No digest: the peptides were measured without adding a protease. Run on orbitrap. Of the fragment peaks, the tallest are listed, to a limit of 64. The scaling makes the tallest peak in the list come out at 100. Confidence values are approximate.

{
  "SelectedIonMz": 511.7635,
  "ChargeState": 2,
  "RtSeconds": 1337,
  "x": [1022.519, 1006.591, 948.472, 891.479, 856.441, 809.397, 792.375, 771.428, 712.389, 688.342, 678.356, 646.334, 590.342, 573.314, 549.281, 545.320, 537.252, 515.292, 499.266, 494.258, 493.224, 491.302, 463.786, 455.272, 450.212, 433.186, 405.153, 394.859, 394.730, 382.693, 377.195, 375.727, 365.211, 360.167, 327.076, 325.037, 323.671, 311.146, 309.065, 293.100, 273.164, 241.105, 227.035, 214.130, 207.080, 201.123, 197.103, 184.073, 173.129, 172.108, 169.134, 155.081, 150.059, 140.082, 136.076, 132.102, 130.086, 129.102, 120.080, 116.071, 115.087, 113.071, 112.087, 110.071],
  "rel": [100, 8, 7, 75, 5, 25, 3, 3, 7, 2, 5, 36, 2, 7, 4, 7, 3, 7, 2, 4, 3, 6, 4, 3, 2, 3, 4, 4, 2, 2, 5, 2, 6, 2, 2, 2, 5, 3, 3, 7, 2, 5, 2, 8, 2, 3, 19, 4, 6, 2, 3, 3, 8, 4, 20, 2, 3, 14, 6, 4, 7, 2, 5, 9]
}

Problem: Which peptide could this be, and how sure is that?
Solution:
1. GRYPVRSGM | firm

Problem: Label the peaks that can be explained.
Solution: 150.059 y1 +M, 207.080 y2 +G, 450.212 y4 +RS, 549.281 y5 +V, 646.334 y6 +P, 323.671 y6++, 809.397 y7 +Y, 214.130 b2 +GR, 377.195 b3 +Y, 573.314 b5 +PV, 365.211 b6++ +R, 433.186 y4-NH3, 792.375 y7-NH3, 948.472 y8-NH3, 197.103 b2-NH3, 360.167 b3-NH3, 712.389 b6-NH3, 856.441 b8-NH3, 545.320 a5, 1022.519 parent, 112.087 imm. R-NH3, 136.076 imm. Y

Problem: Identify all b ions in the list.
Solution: b2, b3, b5 and b6.

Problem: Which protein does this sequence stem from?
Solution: Arylsulfatase L (ARSL, P51690), residues 96 to 104 (other genes whose proteins hold it: 1).